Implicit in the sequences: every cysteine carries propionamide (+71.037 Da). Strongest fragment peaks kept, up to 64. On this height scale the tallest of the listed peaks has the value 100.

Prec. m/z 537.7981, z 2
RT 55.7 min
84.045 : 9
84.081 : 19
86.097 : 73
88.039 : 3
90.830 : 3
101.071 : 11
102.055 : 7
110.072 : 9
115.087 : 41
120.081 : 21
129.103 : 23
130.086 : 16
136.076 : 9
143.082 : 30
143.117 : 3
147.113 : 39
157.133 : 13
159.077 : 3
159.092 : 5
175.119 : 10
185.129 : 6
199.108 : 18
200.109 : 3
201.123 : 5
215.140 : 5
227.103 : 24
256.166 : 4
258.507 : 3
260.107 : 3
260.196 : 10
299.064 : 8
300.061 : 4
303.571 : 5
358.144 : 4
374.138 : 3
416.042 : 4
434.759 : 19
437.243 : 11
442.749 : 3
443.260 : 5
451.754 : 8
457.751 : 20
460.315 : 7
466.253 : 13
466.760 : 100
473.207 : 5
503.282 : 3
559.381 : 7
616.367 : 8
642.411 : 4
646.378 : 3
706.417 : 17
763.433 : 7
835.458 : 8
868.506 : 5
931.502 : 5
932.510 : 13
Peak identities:
147.113: y1+
260.196: y2+
460.315: y4+
559.381: y5+
706.417: y6+
835.458: y7+
932.510: y8+
466.760: y8++
143.082: b2+
129.103: y1-H2O+
130.086: y1-NH3+
434.759: y8-CH4SO++
457.751: y8-H2O++
115.087: a2+
199.108: int. PE-CO
201.123: int. SL
227.103: int. PE
374.138: int. PEM(ox)
473.207: int. PEM(ox)V
84.045: Imm-E-H2O
84.081: Imm-K-NH3
86.097: Imm-L/I
102.055: Imm-E
200.109: int. PE-CO isotope
Proposed sequence: AAPEM(ox)VSLLK
Reliability: 99%
Next best: none close
Mods: oxidation on M5
Elemental formula: C47H83N11O15S
Precursor mass error: +2.4 ppm
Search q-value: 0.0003
From protein: Glutaryl-CoA dehydrogenase, mitochondrial (GCDH, Q2KHZ9)
Residues: 362-371
Taxon: Bos taurus

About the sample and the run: Taxon: Bos taurus. Sample details: strain: German Holstein; material: kidney cortex and medulla; medium: total mixed ration, 15% crude protein. The peptides come from proteins digested with trypsin. For these measurements the instrument was Q Exactive HF.